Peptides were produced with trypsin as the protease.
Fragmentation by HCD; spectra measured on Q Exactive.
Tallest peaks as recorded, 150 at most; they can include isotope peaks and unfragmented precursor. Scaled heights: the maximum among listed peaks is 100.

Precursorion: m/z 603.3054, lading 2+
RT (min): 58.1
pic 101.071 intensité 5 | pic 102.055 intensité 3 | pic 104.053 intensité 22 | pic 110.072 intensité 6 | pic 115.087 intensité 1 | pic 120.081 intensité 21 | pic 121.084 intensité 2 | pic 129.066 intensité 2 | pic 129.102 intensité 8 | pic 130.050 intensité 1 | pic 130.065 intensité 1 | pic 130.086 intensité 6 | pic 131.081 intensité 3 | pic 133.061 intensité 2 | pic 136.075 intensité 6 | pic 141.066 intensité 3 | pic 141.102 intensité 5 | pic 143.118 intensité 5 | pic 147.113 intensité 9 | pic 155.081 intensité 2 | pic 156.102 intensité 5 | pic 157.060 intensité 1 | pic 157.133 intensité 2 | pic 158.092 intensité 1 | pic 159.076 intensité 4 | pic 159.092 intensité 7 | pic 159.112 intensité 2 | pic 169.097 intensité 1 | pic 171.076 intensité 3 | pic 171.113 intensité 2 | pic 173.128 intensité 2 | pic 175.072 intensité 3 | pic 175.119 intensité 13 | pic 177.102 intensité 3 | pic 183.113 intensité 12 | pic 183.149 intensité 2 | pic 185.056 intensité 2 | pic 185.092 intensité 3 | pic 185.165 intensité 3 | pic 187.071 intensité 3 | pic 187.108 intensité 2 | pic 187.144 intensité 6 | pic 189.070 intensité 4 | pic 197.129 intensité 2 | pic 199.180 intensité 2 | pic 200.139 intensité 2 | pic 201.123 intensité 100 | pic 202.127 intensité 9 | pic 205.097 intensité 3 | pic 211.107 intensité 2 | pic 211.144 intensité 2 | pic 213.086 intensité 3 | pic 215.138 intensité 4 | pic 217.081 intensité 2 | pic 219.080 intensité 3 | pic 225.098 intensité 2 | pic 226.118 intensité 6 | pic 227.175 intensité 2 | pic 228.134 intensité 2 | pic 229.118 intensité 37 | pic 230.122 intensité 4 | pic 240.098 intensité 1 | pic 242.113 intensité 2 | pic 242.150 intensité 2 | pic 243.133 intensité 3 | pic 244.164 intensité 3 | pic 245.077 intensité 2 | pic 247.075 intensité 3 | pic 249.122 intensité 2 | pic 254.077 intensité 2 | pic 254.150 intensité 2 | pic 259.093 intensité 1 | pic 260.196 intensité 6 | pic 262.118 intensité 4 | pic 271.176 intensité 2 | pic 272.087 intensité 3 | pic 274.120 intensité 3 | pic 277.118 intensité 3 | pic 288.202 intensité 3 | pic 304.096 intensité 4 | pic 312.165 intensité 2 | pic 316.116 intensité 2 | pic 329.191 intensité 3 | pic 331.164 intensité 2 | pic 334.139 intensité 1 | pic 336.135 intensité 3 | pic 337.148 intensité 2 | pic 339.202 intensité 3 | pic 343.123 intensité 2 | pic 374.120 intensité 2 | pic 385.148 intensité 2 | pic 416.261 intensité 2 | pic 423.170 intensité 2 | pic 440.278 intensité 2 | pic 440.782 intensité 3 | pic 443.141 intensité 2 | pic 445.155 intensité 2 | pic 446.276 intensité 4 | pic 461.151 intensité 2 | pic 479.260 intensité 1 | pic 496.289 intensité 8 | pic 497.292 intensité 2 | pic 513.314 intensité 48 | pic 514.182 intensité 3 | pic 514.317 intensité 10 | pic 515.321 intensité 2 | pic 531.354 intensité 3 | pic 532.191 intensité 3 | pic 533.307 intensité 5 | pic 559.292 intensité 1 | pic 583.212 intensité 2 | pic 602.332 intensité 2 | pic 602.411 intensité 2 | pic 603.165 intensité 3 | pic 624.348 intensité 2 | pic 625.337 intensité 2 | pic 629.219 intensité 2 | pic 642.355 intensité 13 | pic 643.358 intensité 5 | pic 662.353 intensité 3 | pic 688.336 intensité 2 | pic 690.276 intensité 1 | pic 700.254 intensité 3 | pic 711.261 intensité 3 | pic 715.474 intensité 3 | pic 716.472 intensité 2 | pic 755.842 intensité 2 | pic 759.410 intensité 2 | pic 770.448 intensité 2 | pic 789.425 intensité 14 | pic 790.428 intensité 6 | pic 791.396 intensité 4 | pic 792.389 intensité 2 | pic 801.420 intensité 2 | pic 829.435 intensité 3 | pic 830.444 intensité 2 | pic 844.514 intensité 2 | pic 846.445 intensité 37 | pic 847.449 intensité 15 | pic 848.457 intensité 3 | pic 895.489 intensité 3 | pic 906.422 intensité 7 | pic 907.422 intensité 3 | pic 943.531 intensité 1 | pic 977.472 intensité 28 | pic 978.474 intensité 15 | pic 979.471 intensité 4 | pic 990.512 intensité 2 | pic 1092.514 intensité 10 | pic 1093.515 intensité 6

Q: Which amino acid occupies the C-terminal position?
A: Arginine, i.e. R.

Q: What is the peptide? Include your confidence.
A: LDMGFEPQIR
Conf.: high
Also possible: -

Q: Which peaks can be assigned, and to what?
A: 175.12 y(1) +R, 288.20 y(2) +I, 416.26 y(3) +Q, 513.31 y(4) +P, 642.36 y(5) +E, 789.43 y(6) +F, 846.45 y(7) +G, 1092.51 y(9) +DM, 229.12 b(2) +LD, 158.09 y(1)-17, 271.18 y(2)-17, 496.29 y(4)-17, 624.35 y(5)-18, 211.11 b(2)-18, 201.12 a(2), 177.10 int. GF-28, 189.07 int. MG, 205.10 int. GF, 219.08 int. DM-28, 226.12 int. PQ, 242.15 int. QI, 247.08 int. DM, 249.12 int. FE-28, 277.12 int. FE, 304.10 int. DMG, 334.14 int. GFE, 336.14 int. MGF, 339.20 int. PQI, 101.07 imm(Q), 102.06 imm(E), 104.05 imm(M), 120.08 imm(F), 121.08 imm(F) iso1, 202.13 a(2) iso1, 230.12 b(2) iso1, 497.29 y(4)-17 iso1, 514.32 y(4) iso1, 515.32 y(4) iso2, 643.36 y(5) iso1, 790.43 y(6) iso1, 847.45 y(7) iso1, 848.46 y(7) iso2, 1093.52 y(9) iso1

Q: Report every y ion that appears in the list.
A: y1, y2, y3, y4, y5, y6, y7 and y9.

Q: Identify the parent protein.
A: ATP-dependent RNA helicase p62 (Rm62, P19109), residues 441 to 450 (not unique: other genes encoding it, 7).

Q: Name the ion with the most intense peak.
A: m/z 201.123 is identified as a(2), representing the first 2 residues (LD), charge 1+, minus CO.